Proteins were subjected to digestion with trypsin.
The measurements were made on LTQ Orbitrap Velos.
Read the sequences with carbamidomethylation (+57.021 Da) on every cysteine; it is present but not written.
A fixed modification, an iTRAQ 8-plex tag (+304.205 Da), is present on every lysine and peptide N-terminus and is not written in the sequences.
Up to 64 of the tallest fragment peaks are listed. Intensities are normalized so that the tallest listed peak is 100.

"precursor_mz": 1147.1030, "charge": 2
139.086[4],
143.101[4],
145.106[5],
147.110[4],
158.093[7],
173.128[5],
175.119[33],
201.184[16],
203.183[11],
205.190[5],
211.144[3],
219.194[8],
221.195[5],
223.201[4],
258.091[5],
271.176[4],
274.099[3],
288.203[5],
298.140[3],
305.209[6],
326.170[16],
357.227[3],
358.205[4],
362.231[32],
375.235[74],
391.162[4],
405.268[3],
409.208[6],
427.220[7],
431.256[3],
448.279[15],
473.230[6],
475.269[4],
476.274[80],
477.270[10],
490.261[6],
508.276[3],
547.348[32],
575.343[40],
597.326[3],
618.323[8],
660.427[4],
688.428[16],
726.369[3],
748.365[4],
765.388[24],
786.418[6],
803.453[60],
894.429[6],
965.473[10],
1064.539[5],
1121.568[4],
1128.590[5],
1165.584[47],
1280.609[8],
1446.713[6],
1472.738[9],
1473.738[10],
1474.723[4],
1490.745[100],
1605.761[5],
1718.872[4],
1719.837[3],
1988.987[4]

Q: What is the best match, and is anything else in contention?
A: {"GNVLDPLDTVAEFGADSLR": 0.99}

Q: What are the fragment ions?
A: 175.12 [y1] | 288.20 [y2] | 375.24 [y3] | 490.26 [y4] | 618.32 [y6] | 765.39 [y7] | 894.43 [y8] | 965.47 [y9] | 1064.54 [y10] | 1165.58 [y11] | 1280.61 [y12] | 1490.75 [y14] | 1605.76 [y15] | 1718.87 [y16] | 362.23 [b1] | 476.27 [b2] | 575.34 [b3] | 688.43 [b4] | 803.45 [b5] | 158.09 [y1-17] | 271.18 [y2-17] | 357.23 [y3-18] | 358.21 [y3-17] | 473.23 [y4-17] | 748.37 [y7-17] | 1472.74 [y14-18] | 1473.74 [y14-17] | 786.42 [b5-17] | 1988.99 [b17-17] | 448.28 [a2] | 547.35 [a3] | 211.14 [internal PL] | 326.17 [internal LDP] | 391.16 [internal FGAD] | 427.22 [internal PLDT] | 597.33 [internal PLDTVA]